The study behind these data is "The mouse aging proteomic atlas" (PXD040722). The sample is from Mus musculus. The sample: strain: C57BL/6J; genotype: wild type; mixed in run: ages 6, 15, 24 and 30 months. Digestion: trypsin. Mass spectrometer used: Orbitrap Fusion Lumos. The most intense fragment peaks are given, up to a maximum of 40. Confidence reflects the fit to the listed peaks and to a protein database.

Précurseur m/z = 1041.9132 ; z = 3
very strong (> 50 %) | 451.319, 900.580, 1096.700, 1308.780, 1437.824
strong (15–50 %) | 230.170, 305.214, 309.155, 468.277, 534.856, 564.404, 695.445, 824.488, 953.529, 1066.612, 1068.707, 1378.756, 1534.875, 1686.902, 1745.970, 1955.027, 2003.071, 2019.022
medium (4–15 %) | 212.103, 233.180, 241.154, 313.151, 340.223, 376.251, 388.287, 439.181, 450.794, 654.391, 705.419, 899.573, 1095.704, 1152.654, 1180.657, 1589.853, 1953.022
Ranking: {"[+304.2071]-YK[+304.2071]PVPDEPPNPTNIEEMLK[+304.2071]": "confident, 99%"}
Modified residues: a TMTpro tag on the N-terminus, a TMTpro tag on K2 and a TMTpro tag on K19
Chemical formula: C123[13C]21H230N26[15N]6O41S
Monoisotopic mass: 3122.7144 Da
Share of listed intensity explained: 76%
Bonds covered: 14 of 18
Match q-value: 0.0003
From protein: Tropomodulin-4 (Tmod4, Q9JLH8)
Position in protein: 170-188
Species: Mus musculus
Neutral mass: 3122.718 Da
Residues whose order the peaks leave open: P3-V4, P5-D6, P9-N10, P11-T12
Identified fragments: 212.103 int. PN, 305.214 whole tag, 309.155 int. PPN, 313.151 int. NPT, 439.181 int. PDEP, 450.794 b2^2+, 451.319 y1, 468.277 b1, 564.404 y2, 695.445 y3, 824.488 y4, 900.580 b2, 953.529 y5, 1066.612 y6, 1068.707 a4, 1096.700 b4, 1180.657 y7, 1308.780 b6, 1378.756 y9, 1437.824 b7, 1534.875 b8, 1589.853 y11, 1686.902 y12, 1745.970 b10